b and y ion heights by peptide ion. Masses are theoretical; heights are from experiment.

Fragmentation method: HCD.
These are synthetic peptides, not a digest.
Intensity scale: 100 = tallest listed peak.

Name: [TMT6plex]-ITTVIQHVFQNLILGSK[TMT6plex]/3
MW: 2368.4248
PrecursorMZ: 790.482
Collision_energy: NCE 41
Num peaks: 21
343.254 25 b1
376.276 47 y1
444.302 6 b2
463.308 17 y2
511.813 52 b7++
520.329 55 y3
545.350 24 b3
561.348 27 b8++
633.413 51 y4
634.882 10 b9++
644.418 73 b4
698.911 8 b10++
746.497 27 y5
755.933 11 b11++
757.502 57 b5
812.475 3 b12++
885.561 100 b6
973.624 11 y7
1022.620 7 b7
1101.683 3 y8
1248.751 6 y9

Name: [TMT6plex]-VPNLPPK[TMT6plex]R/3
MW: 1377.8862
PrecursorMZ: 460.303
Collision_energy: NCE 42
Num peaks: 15
175.119 37 y1
315.218 2 y3++
329.239 100 b1
363.745 23 y4++
420.287 6 y5++
426.291 3 b2
477.308 4 y6++
525.835 98 y7++
540.334 67 b3
629.430 6 y3
653.418 15 b4
726.482 20 y4
839.566 2 y5
953.609 3 y6
1050.662 7 y7

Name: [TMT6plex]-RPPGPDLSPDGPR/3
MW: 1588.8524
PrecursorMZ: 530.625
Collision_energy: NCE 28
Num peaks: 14
175.119 3 y1
271.140 1 y5++
319.203 1 b4++
329.193 64 y3
425.243 32 b6++
477.238 1 y9++
481.785 2 b7++
525.301 10 b8++
541.273 4 y5
602.801 1 y12++
628.305 2 y6
631.341 100 b10++
659.851 6 b11++
741.389 9 y7

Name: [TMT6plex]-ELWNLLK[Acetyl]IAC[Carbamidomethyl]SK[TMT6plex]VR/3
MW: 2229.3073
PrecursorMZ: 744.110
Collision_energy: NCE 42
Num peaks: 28
175.119 36 y1
274.187 5 y2
359.213 80 b1
359.742 3 y4++
439.758 5 y5++
472.297 57 b2
475.276 8 y6++
531.818 11 y7++
616.871 8 y8++
658.376 42 b3
673.413 7 y9++
718.477 9 y4
729.955 6 y10++
772.419 100 b4
786.977 9 y11++
878.508 20 y5
880.016 8 y12++
885.503 61 b5
936.558 10 y13++
949.545 57 y6
998.587 31 b6
1028.605 8 b13++
1062.629 34 y7
1168.693 10 b7
1232.735 31 y8
1345.819 16 y9
1458.903 5 y10
1572.946 6 y11

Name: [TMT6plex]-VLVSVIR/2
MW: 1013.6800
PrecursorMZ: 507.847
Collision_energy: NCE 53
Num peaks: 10
175.119 100 y1
288.203 15 y2
329.239 81 b1
387.271 5 y3
442.323 100 b2
474.303 6 y4
541.391 55 b3
573.372 4 y5
628.423 37 b4
686.456 5 y6

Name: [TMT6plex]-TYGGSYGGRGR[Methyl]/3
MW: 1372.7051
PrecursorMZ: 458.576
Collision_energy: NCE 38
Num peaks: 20
189.135 47 y1
230.143 11 y4++
246.156 21 y2
258.654 9 y5++
331.218 35 b1
340.185 19 y6++
383.701 10 y7++
412.212 8 y8++
440.723 26 y9++
494.281 27 b2
516.300 14 y5
522.255 72 y10++
551.303 31 b3
564.785 5 b9++
608.324 100 b4
679.363 8 y6
695.356 88 b5
858.419 6 b6
880.438 11 y9
972.462 6 b8

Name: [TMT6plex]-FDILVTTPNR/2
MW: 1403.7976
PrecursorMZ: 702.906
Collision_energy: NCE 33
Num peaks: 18
175.119 43 y1
289.162 1 y2
344.193 1 y6++
377.239 29 b1
386.215 20 y3
487.262 10 y4
492.266 100 b2
588.310 13 y5
605.350 27 b3
687.378 15 y6
718.434 34 b4
800.462 14 y7
817.502 18 b5
913.547 27 y8
918.550 8 b6
1019.597 6 b7
1028.573 12 y9
1230.693 3 b9

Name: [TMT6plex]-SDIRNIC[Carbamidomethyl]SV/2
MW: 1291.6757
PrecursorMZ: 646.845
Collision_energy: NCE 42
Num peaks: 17
118.086 5 y1
205.118 10 y2
317.202 11 b1
351.211 19 b4++
365.149 10 y3
408.232 17 b5++
431.234 4 y7++
432.229 100 b2
464.774 3 b6++
544.790 6 b7++
545.313 24 b3
588.306 5 b8++
701.414 3 b4
748.377 4 y6
815.457 2 b5
861.461 67 y7
976.488 3 y8